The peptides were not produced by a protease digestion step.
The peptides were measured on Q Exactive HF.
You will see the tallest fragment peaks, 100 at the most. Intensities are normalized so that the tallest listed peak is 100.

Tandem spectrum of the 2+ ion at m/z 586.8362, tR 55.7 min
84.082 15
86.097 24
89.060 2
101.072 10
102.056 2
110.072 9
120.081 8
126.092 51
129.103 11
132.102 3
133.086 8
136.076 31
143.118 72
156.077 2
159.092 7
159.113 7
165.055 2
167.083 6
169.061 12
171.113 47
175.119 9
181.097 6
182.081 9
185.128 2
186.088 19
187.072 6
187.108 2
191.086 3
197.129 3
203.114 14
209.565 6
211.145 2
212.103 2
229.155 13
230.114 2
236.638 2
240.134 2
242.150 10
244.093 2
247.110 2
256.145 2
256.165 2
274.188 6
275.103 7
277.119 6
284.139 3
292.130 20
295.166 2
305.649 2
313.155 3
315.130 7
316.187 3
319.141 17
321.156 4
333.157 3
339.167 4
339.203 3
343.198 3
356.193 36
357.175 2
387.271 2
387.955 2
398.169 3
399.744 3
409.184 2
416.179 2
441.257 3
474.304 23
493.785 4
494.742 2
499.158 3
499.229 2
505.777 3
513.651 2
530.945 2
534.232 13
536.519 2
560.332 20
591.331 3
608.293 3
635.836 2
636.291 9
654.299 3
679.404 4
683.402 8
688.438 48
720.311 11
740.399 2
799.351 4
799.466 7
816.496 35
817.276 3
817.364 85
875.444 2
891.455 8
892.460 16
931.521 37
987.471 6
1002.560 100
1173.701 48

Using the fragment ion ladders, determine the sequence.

From precursor m/z 586.8362 and charge 2+, the neutral mass comes to 1171.658 Da.

y series, C-terminal end first, starting from the mass of water plus a proton (19.018):
y1 175.119: +156.101 = R
y2 274.188: +99.069 = V
y3 387.271: +113.083 = L/I
y4 474.304: +87.033 = S
y6 688.438: +214.134 = possibly L/I + T
y7 816.496: +128.058 = Q
y8 931.521: +115.025 = D
y9 1002.560: +71.039 = A
Step from the final y ion to the whole peptide (MH+): 170.11 = possibly A + V, or G + L/I

b ladder, starting at 1.007 for a proton, read from the N-terminus:
b2 171.113: +170.106 = possibly A + V, or G + L/I
b3 242.150: +71.037 = A
b4 357.175: +115.025 = D

Partial sequence: [170.106 Da]ADQ[214.134 Da]SLVR. L is written for L/I.

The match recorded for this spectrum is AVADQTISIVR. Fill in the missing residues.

AV accounts for the 170.106 gap (calc. 170.106).
TI accounts for the 214.134 gap (calc. 214.132).
The whole peptide comes to 1171.656 Da, against 1171.658 measured.

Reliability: 99%
Assignments: {"L/I immonium": 86.10, "Q immonium": 101.07, "a2": 143.12, "b2": 171.11, "y1": 175.12, "b3": 242.15, "y2": 274.19, "int ADQ": 315.13, "b4-H2O": 339.17, "int QTI": 343.20, "b4": 357.18, "y3": 387.27, "y7-H2O 2+": 399.74, "int ADQT": 416.18, "y4": 474.30, "y6": 688.44, "y7-NH3": 799.47, "y7": 816.50, "y8": 931.52, "y9": 1002.56}